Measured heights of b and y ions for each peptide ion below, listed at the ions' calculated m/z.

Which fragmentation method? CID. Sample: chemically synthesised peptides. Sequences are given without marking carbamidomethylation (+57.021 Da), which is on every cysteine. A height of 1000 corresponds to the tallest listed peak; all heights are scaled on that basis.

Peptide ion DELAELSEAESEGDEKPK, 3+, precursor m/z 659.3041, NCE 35
245.077 [110] = b2
358.161 [70] = b3
429.198 [40] = b4
501.303 [10] = y4
545.257 [20] = y10²⁺
558.241 [30] = b5
609.778 [30] = y11²⁺
653.294 [30] = y12²⁺
709.836 [170] = y13²⁺
774.357 [360] = y14²⁺
809.876 [830] = y15²⁺
866.418 [1000] = y16²⁺

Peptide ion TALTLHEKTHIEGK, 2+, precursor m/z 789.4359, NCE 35
286.176 [51] = b3
333.177 [173] = y3
387.224 [143] = b4
446.261 [194] = y4
471.256 [41] = y8²⁺
500.308 [61] = b5
539.786 [143] = y9²⁺
566.809 [31] = b10²⁺
583.320 [286] = y5
596.328 [153] = y10²⁺
623.351 [204] = b11²⁺
637.367 [367] = b6
646.852 [408] = y11²⁺
684.367 [449] = y6
687.872 [1000] = b12²⁺
703.394 [531] = y12²⁺
716.383 [561] = b13²⁺
738.912 [133] = y13²⁺
766.409 [510] = b7
812.462 [418] = y7
894.504 [235] = b8
941.505 [582] = y8
995.552 [82] = b9
1078.564 [1000] = y9
1132.611 [235] = b10
1191.648 [184] = y10
1245.695 [521] = b11
1292.696 [82] = y11
1374.738 [255] = b12
1405.780 [61] = y12
1431.759 [20] = b13

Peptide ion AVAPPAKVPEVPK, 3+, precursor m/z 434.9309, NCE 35
171.113 [70] = b2
242.150 [20] = b3
285.168 [10] = y5²⁺
482.795 [20] = y9²⁺
531.321 [130] = y10²⁺
566.840 [1000] = y11²⁺
569.329 [20] = y5
616.374 [20] = y12²⁺

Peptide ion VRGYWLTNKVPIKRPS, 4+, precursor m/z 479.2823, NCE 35
203.103 [20] = y2
244.153 [20] = y4²⁺
256.177 [20] = b2
308.871 [20] = y8³⁺
313.198 [30] = b3
331.674 [140] = b5²⁺
346.885 [20] = y9³⁺
349.221 [150] = y6²⁺
359.204 [60] = y3
380.568 [240] = y10³⁺
388.216 [100] = b6²⁺
398.756 [100] = y7²⁺
406.565 [20] = b10³⁺
418.263 [120] = y11³⁺
438.740 [60] = b7²⁺
462.803 [90] = y8²⁺
487.299 [210] = y4
495.761 [20] = b8²⁺
519.825 [220] = y9²⁺
553.651 [50] = y14³⁺
559.809 [30] = b9²⁺
570.348 [1000] = y10²⁺
571.342 [700] = b14³⁺
600.383 [170] = y5
603.693 [40] = b15³⁺
605.684 [20] = y15³⁺
609.343 [150] = b10²⁺
626.890 [350] = y11²⁺
657.870 [20] = b11²⁺
662.341 [450] = b5
697.436 [350] = y6
714.411 [20] = b12²⁺
719.930 [10] = y12²⁺
775.425 [110] = b6
796.504 [40] = y7
876.473 [10] = b7

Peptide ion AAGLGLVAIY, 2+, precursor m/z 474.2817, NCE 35
182.081 [310] = y1
295.165 [90] = y2
313.187 [40] = b4
366.202 [200] = y3
370.208 [40] = b5
465.271 [1000] = y4
483.293 [370] = b6
578.355 [10] = y5
582.361 [320] = b7
635.376 [70] = y6
653.398 [140] = b8
748.460 [40] = y7
766.482 [680] = b9

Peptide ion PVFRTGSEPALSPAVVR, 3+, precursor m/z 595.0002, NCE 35
197.128 [30] = b2
271.176 [210] = y5²⁺
274.187 [30] = y2
314.692 [90] = y6²⁺
371.235 [20] = y7²⁺
373.256 [50] = y3
437.725 [310] = b8²⁺
444.293 [90] = y4
455.279 [690] = y9²⁺
486.251 [380] = b9²⁺
500.298 [30] = b4
519.801 [20] = y10²⁺
521.769 [740] = b10²⁺
541.346 [1000] = y5
578.311 [380] = b11²⁺
621.828 [380] = b12²⁺
628.378 [920] = y6
642.351 [10] = y13²⁺
658.367 [20] = b6
670.354 [20] = b13²⁺
705.872 [20] = b14²⁺
720.402 [20] = y14²⁺
741.462 [480] = y7
745.399 [50] = b7
755.407 [120] = b15²⁺
793.936 [670] = y15²⁺
804.941 [20] = b16²⁺
812.499 [130] = y8
843.470 [80] = y16²⁺
874.442 [730] = b8
909.552 [170] = y9
1042.532 [180] = b10
1155.616 [50] = b11
1242.648 [50] = b12

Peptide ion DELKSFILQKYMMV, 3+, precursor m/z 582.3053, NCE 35
245.077 [20] = b2
249.127 [40] = y2
358.161 [20] = b3
380.167 [10] = y3
400.196 [30] = y6²⁺
417.224 [20] = b7²⁺
456.738 [50] = y7²⁺
473.766 [80] = b8²⁺
486.256 [10] = b4
513.280 [10] = y8²⁺
537.795 [50] = b9²⁺
543.231 [100] = y4
573.288 [40] = b5
601.843 [10] = b10²⁺
671.326 [70] = y5
683.374 [80] = b11²⁺
694.377 [40] = y11²⁺
720.356 [30] = b6
748.895 [530] = b12²⁺
750.919 [120] = y12²⁺
799.384 [120] = y6
814.415 [1000] = b13²⁺
815.441 [320] = y13²⁺
833.440 [140] = b7
912.468 [30] = y7
946.524 [40] = b8
1074.583 [40] = b9

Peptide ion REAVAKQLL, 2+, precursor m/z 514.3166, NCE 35
245.186 [130] = y2
286.151 [30] = b2
328.198 [50] = b6²⁺
357.188 [60] = b3
371.745 [30] = y7²⁺
373.245 [70] = y3
392.227 [320] = b7²⁺
448.769 [910] = b8²⁺
456.257 [320] = b4
501.340 [70] = y4
527.294 [560] = b5
572.377 [50] = y5
655.389 [1000] = b6
742.482 [20] = y7
783.447 [260] = b7
871.525 [10] = y8

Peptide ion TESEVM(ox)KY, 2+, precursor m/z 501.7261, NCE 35
182.081 [50] = y1
231.098 [390] = b2
310.176 [90] = y2
318.130 [30] = b3
386.681 [10] = y6²⁺
411.189 [40] = b7²⁺
447.172 [30] = b4
451.202 [10] = y7²⁺
457.212 [100] = y3
546.241 [30] = b5
556.280 [100] = y4
685.323 [60] = y5
693.276 [60] = b6
772.355 [1000] = y6
821.371 [90] = b7

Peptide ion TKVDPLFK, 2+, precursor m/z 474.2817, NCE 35
147.113 [20] = y1
230.150 [260] = b2
294.181 [70] = y2
329.218 [110] = b3
423.758 [130] = y7²⁺
444.245 [500] = b4
504.318 [770] = y4
619.345 [220] = y5
654.382 [40] = b6
718.413 [1000] = y6
801.451 [70] = b7